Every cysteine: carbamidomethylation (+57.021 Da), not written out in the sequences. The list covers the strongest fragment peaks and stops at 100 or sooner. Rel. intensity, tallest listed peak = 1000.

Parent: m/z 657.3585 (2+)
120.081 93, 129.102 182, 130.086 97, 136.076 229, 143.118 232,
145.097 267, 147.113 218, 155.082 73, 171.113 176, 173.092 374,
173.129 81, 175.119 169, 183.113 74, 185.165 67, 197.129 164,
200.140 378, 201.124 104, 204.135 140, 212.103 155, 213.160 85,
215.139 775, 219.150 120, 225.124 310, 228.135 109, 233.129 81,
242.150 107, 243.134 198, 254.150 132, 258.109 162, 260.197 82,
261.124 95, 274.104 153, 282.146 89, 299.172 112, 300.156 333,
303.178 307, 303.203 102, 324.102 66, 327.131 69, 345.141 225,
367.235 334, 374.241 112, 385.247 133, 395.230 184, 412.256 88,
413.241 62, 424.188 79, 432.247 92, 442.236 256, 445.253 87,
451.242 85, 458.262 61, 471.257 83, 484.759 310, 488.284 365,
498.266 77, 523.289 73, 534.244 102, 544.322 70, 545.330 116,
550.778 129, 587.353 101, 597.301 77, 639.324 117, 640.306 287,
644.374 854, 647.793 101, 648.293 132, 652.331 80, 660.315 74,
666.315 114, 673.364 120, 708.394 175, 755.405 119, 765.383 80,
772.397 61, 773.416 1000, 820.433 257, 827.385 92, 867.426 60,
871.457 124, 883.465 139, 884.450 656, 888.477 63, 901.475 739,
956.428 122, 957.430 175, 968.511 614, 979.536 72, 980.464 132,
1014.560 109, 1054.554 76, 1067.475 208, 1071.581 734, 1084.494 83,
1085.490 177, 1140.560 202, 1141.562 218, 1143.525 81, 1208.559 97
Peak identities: y1 147.113, y2 260.197, y3 374.241, y4 488.284, y5 587.353, y6 644.374, y7 773.416, y8 901.475, y8²⁺ 451.242, y9 1014.560, y10 1071.581, b2 243.134, b3 300.156, b4 413.241, y1-H2O 129.102, y1-NH3 130.086, y4-NH3 471.257, y7-H2O 755.405, y8-H2O 883.465, y8-NH3 884.450, y8-H2O²⁺ 442.236, y10-NH3 1054.554, b2-H2O 225.124, b3-H2O 282.146, b4-H2O 395.230, b5-H2O 523.289, b6-H2O 652.331, a2 215.139, a4 385.247, internal-LG-CO 143.118, internal-LG 171.113, internal-NL-CO 200.140, internal-NL 228.135, internal-LQ 242.150, internal-QE 258.109, internal-GLQ 299.172, internal-LGLQ 412.256
Interpretation: ELGLQEGVNNLK 99%
Modified residues: none | Elemental formula: C56H96N16O20 | Precursor error: +2.9 ppm | Cleavages seen: 10 of 11 | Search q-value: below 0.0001 | Neutral mass: 1312.702 Da

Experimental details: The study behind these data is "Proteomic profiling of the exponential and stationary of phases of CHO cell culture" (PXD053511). Source organism: Cricetulus griseus. The digest was prepared with trypsin. MS/MS on Orbitrap Eclipse, fragmentation by HCD.